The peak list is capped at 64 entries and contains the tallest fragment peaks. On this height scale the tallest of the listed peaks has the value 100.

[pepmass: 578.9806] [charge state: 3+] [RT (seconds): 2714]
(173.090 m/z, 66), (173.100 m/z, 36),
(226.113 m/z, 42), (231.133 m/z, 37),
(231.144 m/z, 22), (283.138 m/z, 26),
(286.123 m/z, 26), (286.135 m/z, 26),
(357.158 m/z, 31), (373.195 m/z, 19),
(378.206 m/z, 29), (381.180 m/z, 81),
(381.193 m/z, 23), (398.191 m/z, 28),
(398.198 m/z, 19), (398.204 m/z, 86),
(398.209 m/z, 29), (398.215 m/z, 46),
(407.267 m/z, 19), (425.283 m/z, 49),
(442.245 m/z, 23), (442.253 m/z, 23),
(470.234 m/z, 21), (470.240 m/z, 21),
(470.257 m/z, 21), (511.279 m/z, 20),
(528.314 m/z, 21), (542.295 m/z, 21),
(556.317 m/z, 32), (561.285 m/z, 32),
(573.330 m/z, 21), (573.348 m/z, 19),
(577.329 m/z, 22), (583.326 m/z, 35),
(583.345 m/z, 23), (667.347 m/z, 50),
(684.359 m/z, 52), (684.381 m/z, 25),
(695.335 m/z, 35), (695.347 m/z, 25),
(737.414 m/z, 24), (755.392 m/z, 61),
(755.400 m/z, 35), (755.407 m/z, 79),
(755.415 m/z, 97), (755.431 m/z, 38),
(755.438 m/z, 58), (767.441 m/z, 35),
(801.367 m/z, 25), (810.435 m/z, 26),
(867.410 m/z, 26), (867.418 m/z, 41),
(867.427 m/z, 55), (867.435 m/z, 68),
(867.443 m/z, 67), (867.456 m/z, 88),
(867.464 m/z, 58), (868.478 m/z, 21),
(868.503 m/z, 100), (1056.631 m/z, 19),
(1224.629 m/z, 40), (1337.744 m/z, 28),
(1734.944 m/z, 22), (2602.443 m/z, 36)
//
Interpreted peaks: {"y2 +GP": 173.090, "y4 +PQ": 398.204, "y5 +L": 511.279, "y9": 867.443, "b4": 425.283, "b5 +M": 556.317, "b6 +Q": 684.381, "b7 +A": 755.415, "b8 +L": 868.503, "b12": 1224.629, "b13 +L": 1337.744, "y3-H2O": 283.138, "y4-NH3": 381.180, "b4-H2O": 407.267, "b6-NH3": 667.347, "b7-H2O": 737.414, "precursor": 1734.944, "int(PMG)": 286.123, "int(PMGA)": 357.158, "int(LMQ)": 373.195, "int(PMGAL)": 470.240, "int(PLLMQ)": 583.326}
Putative peptide: TPLLMQALPMGALPQGP
Conf.: very strong, 99%
Could also be: none
Modifications: none | Mass error: -0.5 ppm | Explained intensity: 40% | Bonds covered: 8 of 16 | Protein: HLA class II histocompatibility antigen gamma chain (CD74, P04233) | Organism: Homo sapiens | Order not shown by the fragments: T1-L4, P9-A12, P14-Q15, G16-P17

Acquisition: Species sampled: Homo sapiens. Sample conditions: run type: fraction series; strain: IHW09013; material: HLA-homozygous B lymphoblastoid cells; medium: RPMI with 15% fetal bovine serum and sodium pyruvate; extract: HLA-DQ-bound peptides (SPVL3 antibody affinity eluate); fraction: RP-HPLC fraction 27. Sample preparation did not include digestion with a protease. Source instrument: TripleTOF 5600.